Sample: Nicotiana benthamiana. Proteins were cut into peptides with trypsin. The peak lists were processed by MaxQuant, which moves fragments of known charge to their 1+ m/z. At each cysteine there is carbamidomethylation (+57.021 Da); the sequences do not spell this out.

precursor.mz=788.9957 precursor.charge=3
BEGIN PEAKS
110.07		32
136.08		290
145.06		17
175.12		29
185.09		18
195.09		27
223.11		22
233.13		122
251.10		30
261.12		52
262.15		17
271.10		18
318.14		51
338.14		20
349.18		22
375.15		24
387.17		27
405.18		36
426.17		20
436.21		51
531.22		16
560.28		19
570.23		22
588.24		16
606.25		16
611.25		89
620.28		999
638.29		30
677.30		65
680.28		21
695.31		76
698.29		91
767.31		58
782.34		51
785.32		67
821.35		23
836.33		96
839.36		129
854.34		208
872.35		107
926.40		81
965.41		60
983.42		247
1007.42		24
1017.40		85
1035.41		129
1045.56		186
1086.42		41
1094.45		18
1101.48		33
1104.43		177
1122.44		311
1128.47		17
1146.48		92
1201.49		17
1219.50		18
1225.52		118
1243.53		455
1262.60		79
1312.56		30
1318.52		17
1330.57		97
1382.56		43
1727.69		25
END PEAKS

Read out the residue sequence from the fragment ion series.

A precursor at m/z 788.9957 with charge 3+ means a neutral mass of 2363.965 Da.

y series | from C-terminus | start H2O + H+ (19.018):
y1 175.12: +156.10 = R
y2 262.15: +87.03 = S
y3 349.18: +87.03 = S
y4 436.21: +87.03 = S
y ion 638.29: +202.08 = perhaps A + M, or T + T (order unknown)
y ion 695.31: +57.02 = G
y ion 782.34: +87.03 = S
y ion 839.36: +57.02 = G
y ion 926.40: +87.04 = S
y ion 983.42: +57.02 = G
y ion 1146.48: +163.06 = Y
y ion 1243.53: +97.05 = P
y ion 1330.57: +87.04 = S
How far from the last y ion to MH+? 1034.40 = a gap (residues unknown)

For the b series, read from the N-terminus and start from a proton (1.007):
b2 195.09: +194.08 = perhaps G + H (order unknown)
b ion 426.17: +231.08 = perhaps A + C(+57.02) (order unknown)
b ion 611.25: +185.08 = perhaps A + N, or G + Q (order unknown)
b ion 698.29: +87.04 = S
b ion 785.32: +87.03 = S
b ion 872.35: +87.03 = S
b ion 1035.41: +163.06 = Y
b ion 1122.44: +87.03 = S
b ion 1219.50: +97.06 = P
b ion 1382.56: +163.06 = Y
b ion 1727.69: +345.13 = a gap (residues unknown)

So far the sequence reads <194.08><231.08><185.08>SSSYSPYGSGSG<202.08>SSSR, with masses in place of the unread parts.

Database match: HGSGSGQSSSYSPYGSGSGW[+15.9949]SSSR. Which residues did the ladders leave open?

HG accounts for the 194.08 gap (calc. 194.080).
SGS accounts for the 231.08 gap (calc. 231.086).
GQ accounts for the 185.08 gap (calc. 185.080).
W[+15.9949] accounts for the 202.08 gap (calc. 202.074).
Total: 2363.964 Da calculated, 2363.965 Da from the precursor.

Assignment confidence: 0.90
Assigned peaks: [(175.12, "y1"), (262.15, "y2"), (349.18, "y3"), (436.21, "y4"), (638.29, "y5"), (695.31, "y6"), (782.34, "y7"), (839.36, "y8"), (926.40, "y9"), (983.42, "y10"), (1146.48, "y11"), (1243.53, "y12"), (1330.57, "y13"), (195.09, "b2"), (426.17, "b5"), (611.25, "b7"), (698.29, "b8"), (785.32, "b9"), (872.35, "b10"), (1035.41, "b11"), (1122.44, "b12"), (1219.50, "b13"), (1382.56, "b14"), (1727.69, "b19"), (620.28, "y5-18"), (677.30, "y6-18"), (821.35, "y8-18"), (965.41, "y10-18"), (1128.47, "y11-18"), (1225.52, "y12-18"), (1312.56, "y13-18"), (680.28, "b8-18"), (767.31, "b9-18"), (854.34, "b10-18"), (1017.40, "b11-18"), (1104.43, "b12-18"), (1201.49, "b13-18"), (1007.42, "a11"), (1094.45, "a12"), (145.06, "internal-GS"), (185.09, "internal-SP"), (223.11, "internal-SY-28"), (233.13, "internal-PY-28"), (251.10, "internal-SY"), (261.12, "internal-PY"), (318.14, "internal-PYG"), (338.14, "internal-SSY"), (405.18, "internal-SPYG"), (110.07, "Imm-H"), (136.08, "Imm-Y")]